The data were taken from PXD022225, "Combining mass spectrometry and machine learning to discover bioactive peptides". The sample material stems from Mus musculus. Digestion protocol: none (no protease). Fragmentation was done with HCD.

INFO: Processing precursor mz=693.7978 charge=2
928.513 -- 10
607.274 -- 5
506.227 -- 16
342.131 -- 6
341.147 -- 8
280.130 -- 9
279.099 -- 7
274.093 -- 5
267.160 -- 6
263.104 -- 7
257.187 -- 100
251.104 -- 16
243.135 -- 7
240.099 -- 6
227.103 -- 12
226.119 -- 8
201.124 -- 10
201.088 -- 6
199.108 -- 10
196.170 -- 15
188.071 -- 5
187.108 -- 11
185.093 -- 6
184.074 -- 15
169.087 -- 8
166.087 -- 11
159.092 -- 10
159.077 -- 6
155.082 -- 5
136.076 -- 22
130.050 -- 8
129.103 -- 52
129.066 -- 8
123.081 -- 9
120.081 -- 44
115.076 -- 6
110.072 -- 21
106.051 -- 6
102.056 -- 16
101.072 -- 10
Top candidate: DYTGEDVTPENF (0.90)
Formula: C60H83N13O25; Monoisotopic mass: 1385.5623 Da; Mass error: +13.5 ppm; Backbone bonds with an ion: 5 of 11; Source protein: Legumain (Lgmn, O89017); Organism: Mus musculus; Neutral mass: 1385.581 Da; Order not fixed by the main ion series: D1-Y2, T3-V7, P9-E10
Fragment ions:
928.513 -- 10 [?]
607.274 -- 5 [y5]
506.227 -- 16 [y4]
342.131 -- 6 [?]
341.147 -- 8 [internal PEN]
280.130 -- 9 [y2]
279.099 -- 7 [b2]
274.093 -- 5 [?]
267.160 -- 6 [?]
263.104 -- 7 [y2-NH3]
257.187 -- 100 [?]
251.104 -- 16 [a2]
243.135 -- 7 [?]
240.099 -- 6 [?]
227.103 -- 12 [?]
226.119 -- 8 [?]
201.124 -- 10 [?]
201.088 -- 6 [?]
199.108 -- 10 [?]
196.170 -- 15 [?]
188.071 -- 5 [?]
187.108 -- 11 [?]
185.093 -- 6 [?]
184.074 -- 15 [?]
169.087 -- 8 [?]
166.087 -- 11 [y1]
159.092 -- 10 [?]
159.077 -- 6 [?]
155.082 -- 5 [?]
136.076 -- 22 [imm(Y)]
130.050 -- 8 [?]
129.103 -- 52 [?]
129.066 -- 8 [?]
123.081 -- 9 [?]
120.081 -- 44 [imm(F)]
115.076 -- 6 [?]
110.072 -- 21 [?]
106.051 -- 6 [?]
102.056 -- 16 [imm(E)]
101.072 -- 10 [?]